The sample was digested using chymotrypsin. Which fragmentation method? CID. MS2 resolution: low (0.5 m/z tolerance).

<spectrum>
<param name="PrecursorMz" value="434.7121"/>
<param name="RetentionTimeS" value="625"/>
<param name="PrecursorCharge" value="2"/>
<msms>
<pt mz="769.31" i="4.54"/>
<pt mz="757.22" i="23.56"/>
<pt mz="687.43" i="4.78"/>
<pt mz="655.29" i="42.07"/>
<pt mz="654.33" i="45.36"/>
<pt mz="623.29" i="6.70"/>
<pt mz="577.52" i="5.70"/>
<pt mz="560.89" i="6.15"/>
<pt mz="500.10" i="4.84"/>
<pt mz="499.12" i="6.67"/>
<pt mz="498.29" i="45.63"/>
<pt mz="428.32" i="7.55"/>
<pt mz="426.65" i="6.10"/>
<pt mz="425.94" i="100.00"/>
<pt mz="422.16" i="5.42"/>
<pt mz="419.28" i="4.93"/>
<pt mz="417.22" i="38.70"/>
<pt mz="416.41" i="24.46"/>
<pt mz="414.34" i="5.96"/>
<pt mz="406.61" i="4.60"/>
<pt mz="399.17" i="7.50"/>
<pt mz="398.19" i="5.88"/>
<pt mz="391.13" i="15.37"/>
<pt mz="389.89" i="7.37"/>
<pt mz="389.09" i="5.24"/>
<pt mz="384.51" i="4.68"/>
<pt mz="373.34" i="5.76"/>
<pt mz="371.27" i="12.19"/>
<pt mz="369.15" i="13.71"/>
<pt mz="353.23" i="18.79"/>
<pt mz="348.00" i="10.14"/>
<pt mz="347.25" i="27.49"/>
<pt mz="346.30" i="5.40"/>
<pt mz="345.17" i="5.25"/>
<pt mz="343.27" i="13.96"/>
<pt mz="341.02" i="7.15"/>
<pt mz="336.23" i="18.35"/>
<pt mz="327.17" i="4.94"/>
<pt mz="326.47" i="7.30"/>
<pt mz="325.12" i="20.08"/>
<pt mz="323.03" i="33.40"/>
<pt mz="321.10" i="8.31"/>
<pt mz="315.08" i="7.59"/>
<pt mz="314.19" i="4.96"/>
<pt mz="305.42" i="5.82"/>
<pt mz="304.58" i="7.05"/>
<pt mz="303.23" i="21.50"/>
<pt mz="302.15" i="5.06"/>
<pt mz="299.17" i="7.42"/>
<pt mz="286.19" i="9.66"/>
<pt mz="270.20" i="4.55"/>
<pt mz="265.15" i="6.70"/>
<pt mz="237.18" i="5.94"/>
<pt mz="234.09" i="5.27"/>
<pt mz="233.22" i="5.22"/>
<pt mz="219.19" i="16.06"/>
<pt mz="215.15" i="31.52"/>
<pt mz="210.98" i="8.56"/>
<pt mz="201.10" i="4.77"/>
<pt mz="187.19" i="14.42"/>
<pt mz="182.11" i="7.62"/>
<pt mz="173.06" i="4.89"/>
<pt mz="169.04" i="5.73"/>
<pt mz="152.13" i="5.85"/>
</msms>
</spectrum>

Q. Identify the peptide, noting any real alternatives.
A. VDGVEVHN
Confidence: 0.99

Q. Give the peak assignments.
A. a2+ = 187.19, b2+ = 215.15, y2+ = 270.20, a4+ = 343.27, b4-H2O+ = 353.23, y3+ = 369.15, b4+ = 371.27, parent-H2O++ = 425.94, y4+ = 498.29, y4+ 13C = 499.12, y6+ = 654.33, y7+ = 769.31

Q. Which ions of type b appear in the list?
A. b2 and b4.

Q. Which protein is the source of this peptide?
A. Immunoglobulin gamma-1 heavy chain (P0DOX5), residues 281 to 288 (shared; other genes: 4).

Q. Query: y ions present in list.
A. y2, y3, y4, y6 and y7.